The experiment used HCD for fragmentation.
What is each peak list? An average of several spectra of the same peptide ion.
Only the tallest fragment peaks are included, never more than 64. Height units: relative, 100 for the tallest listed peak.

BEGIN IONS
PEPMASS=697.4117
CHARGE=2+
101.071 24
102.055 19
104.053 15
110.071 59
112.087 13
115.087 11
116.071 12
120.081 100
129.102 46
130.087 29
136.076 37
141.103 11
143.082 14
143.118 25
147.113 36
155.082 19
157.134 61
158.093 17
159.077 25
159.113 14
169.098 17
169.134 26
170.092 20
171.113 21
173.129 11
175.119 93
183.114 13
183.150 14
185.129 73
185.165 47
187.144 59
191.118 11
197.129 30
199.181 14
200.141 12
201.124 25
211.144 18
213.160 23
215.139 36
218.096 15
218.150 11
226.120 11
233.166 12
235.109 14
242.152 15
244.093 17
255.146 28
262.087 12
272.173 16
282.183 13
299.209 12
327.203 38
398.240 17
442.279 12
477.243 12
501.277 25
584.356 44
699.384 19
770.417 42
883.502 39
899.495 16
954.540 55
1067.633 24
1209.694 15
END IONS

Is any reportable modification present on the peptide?
None.

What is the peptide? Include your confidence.
1) ALAALALADAAGLPR (prob. 99%)

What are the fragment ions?
175.119 -> y1, 185.129 -> b2, 157.134 -> a2, 954.540 -> y10, 584.356 -> y6, 770.417 -> y8, 883.502 -> y9, 327.203 -> b4, 255.146 -> y2-NH3, 1067.633 -> y11, 699.384 -> y7, 158.093 -> y1-NH3, 272.173 -> y2, 1209.694 -> y13, 242.152 -> internal AGL, 112.087 -> Imm-R-NH3, 442.279 -> y4, 299.209 -> a4

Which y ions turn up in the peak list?
y1, y2, y4, y6, y7, y8, y9, y10, y11 and y13.